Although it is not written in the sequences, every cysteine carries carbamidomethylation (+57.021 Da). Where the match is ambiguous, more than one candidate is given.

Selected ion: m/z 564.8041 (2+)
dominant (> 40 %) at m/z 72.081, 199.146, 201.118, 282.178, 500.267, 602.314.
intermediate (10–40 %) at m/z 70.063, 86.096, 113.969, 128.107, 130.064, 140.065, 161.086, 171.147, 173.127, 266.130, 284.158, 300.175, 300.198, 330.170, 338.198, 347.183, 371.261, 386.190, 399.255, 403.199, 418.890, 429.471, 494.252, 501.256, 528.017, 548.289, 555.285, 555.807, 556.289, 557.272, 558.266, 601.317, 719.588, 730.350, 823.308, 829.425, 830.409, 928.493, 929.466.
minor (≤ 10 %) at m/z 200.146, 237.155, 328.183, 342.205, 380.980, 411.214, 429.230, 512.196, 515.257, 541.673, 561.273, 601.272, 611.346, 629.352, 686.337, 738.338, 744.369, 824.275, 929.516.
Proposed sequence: VTVVETPPMR, high, 98%
Molecular formula: C49H85N13O15S
Precursor mass error: -6.4 ppm
Explained intensity: 39%
Cleavages seen: 5 of 9
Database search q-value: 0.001
Species: Haloferax mediterranei
Peaks accounted for: immonium P = 70.063, immonium V = 72.081, a2 = 173.127, b3-H2O = 282.178, b3 = 300.198, y3-NH3 = 386.190, b4 = 399.255, y4 = 500.267, prec-H2O++ = 555.807, prec-NH3++ = 556.289, y5 = 601.317, b6-H2O = 611.346, b6 = 629.352, y6 = 730.350, y7 = 829.425, y8 = 928.493

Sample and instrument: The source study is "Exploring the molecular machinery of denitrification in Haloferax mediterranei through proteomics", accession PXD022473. The biological material was derived from Haloferax mediterranei ATCC 33500. The sample: strain: R-4 (ATCC 33500); material: membrane fraction (detergent micelles); genotype: wild type; treatment: anaerobic with 50 mM nitrate (denitrifying); time: 6 days anaerobic incubation; medium: 20% salt water with 0.5% yeast extract; extract: Triton X-100 solubilised membrane proteins; method: reversed-phase peptide LC, positive ESI QTOF, Auto MS/MS. Protease: trypsin. How were the ions fragmented? By CID.